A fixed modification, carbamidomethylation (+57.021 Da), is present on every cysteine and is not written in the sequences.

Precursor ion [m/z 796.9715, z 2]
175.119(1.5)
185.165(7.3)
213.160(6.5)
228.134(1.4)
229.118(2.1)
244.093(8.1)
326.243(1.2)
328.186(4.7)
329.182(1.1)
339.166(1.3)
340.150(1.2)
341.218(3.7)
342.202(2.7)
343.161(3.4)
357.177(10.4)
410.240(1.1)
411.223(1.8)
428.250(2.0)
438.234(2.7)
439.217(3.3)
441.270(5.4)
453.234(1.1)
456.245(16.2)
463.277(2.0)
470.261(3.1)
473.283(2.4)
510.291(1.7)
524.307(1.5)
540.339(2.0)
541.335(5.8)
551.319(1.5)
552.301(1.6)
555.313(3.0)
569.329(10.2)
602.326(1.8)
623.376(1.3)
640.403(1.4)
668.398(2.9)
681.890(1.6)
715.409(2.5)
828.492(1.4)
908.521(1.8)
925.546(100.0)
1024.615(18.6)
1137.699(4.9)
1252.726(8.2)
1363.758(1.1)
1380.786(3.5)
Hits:
1) LVQDLVPILEQVAR - very strong, 99%
Modified residues: none
Theoretical neutral mass: 1591.9297 Da
Matched intensity: 90%
Cleavages seen: 10 of 13
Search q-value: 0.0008
Source protein: Chaperonin GroEL 1 (groEL1, Q05972)
Residues: 228-241
Organism: Synechocystis sp.
Marked peaks:
y1 175.12
a2 185.17
b2 213.16
internal VQ 228.13
internal DL 229.12
internal QD 244.09
internal DLV 328.19
b3 341.22
internal VQD 343.16
internal QDL 357.18
a4 428.25
b4-H2O 438.23
b4-NH3 439.22
b4 456.25
y8^2+ 463.28
internal LEQV 470.26
y4 473.28
a5 541.34
b5-H2O 551.32
b5-NH3 552.30
b5 569.33
y5 602.33
a6 640.40
b6 668.40
y12-H2O^2+ 681.89
y6 715.41
y7 828.49
y8-NH3 908.52
y8 925.55
y9 1024.62
y10 1137.70
y11 1252.73
y12-NH3 1363.76
y12 1380.79

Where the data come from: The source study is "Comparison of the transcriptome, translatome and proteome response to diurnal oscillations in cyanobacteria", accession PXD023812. Species sampled: Synechocystis sp. PCC 6803 substr. GT-I. Conditions of this sample: strain: PCC 6803 substrain GT-I; material: cells; medium: BG-11; setting: turbidostat photobioreactor, artificial day-night light regime, 7% CO2. Cleavage enzyme: trypsin. For these measurements the instrument was Q Exactive HF and fragmentation was done by HCD.